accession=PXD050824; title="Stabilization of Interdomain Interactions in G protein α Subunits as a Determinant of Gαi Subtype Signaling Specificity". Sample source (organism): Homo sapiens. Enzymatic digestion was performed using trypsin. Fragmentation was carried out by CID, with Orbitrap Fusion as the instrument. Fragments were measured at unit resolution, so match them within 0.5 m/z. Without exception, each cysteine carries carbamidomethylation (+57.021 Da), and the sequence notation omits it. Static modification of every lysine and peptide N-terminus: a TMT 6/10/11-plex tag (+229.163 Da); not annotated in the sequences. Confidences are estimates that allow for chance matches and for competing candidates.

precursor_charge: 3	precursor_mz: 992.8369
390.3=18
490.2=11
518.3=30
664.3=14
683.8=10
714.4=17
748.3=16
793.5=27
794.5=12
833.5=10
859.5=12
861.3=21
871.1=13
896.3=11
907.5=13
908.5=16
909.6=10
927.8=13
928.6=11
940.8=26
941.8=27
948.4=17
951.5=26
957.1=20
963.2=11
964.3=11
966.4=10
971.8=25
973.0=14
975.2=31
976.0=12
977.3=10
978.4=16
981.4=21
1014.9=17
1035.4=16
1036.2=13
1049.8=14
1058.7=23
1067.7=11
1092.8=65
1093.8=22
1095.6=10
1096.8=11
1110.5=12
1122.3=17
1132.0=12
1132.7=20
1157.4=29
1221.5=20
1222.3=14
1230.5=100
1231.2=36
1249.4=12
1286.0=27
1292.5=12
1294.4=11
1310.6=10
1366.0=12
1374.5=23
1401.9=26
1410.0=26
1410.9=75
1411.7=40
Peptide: CQPVFSFGNSEQTKDENSSK (99%)
Modifications: only the fixed ones
Monoisotopic mass: 2975.4903 Da
Precursor error: -0.5 ppm
Explained intensity: 38%
Bond coverage: 9 of 19
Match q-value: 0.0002
Protein's organism: Homo sapiens
Order taken from the database: P3-V4, G8-K14, N17-K20
Marked peaks: 390.3 = b1, 490.2 = a2, 518.3 = b2, 664.3 = y4, 714.4 = b4, 793.5 = y5, 794.5 = y5 M+1, 861.3 = b5, 908.5 = y6, 909.6 = y6 M+1, 941.8 = y13++, 948.4 = b6, 1035.4 = b14++, 1058.7 = y15++, 1092.8 = b15++, 1095.6 = b7, 1132.0 = y16++, 1157.4 = b16++, 1230.5 = y18++, 1294.4 = y19++